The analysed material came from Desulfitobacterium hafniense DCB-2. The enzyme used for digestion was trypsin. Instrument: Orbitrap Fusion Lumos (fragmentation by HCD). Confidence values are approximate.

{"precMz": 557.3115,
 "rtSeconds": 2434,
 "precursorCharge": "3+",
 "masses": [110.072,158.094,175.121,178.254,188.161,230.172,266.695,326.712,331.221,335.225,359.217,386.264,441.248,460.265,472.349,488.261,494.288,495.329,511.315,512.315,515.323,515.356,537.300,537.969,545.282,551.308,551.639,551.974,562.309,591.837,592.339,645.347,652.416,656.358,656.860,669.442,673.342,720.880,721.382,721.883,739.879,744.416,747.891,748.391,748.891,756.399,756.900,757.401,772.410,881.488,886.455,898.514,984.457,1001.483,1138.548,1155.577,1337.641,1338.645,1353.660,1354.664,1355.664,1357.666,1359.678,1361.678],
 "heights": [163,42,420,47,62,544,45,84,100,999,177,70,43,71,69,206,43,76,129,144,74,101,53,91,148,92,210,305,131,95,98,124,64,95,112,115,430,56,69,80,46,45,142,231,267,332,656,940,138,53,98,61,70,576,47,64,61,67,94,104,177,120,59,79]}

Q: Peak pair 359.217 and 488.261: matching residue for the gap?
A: The observed gap, 129.044, agrees with the residue mass of glutamate (E), 129.043.

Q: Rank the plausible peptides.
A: [+229.1629]-EEGQVNDHK[+229.1629]R [secure, 99%]

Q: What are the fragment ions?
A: 110.072 immonium H | 158.094 y1-NH3 | 175.121 y1 | 230.172 whole tag | 266.695 y2(2+) | 326.712 y3-NH3(2+) | 331.221 a1 | 335.225 y3(2+) | 359.217 b1 | 441.248 y5-NH3(2+) | 460.265 a2 | 488.261 b2 | 495.329 internal HK[+229.1629] | 515.356 y2-NH3 | 545.282 b3 | 551.308 prec-H2O(3+) | 551.639 prec-NH3(3+) | 551.974 prec-NH3(3+) M+1 | 591.837 y8(2+) | 592.339 y8(2+) M+1 | 645.347 a4 | 652.416 y3-NH3 | 656.358 y9(2+) | 656.860 y9(2+) M+1 | 669.442 y3 | 673.342 b4 | 744.416 a5 | 772.410 b5 | 881.488 y5-NH3 | 886.455 b6 | 898.514 y5 | 984.457 b7-NH3 | 1001.483 b7 | 1138.548 b8

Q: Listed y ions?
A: y1, y2, y3, y5, y8 and y9.

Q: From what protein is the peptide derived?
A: DnaA N-terminal domain-containing protein (Dhaf_1987, B8FRB2), residues 88 to 97.

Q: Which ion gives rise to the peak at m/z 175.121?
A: Ion y1 is the peak at m/z 175.121: the last residue (R), charge 1+.

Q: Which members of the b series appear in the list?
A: b1, b2, b3, b4, b5, b6, b7 and b8.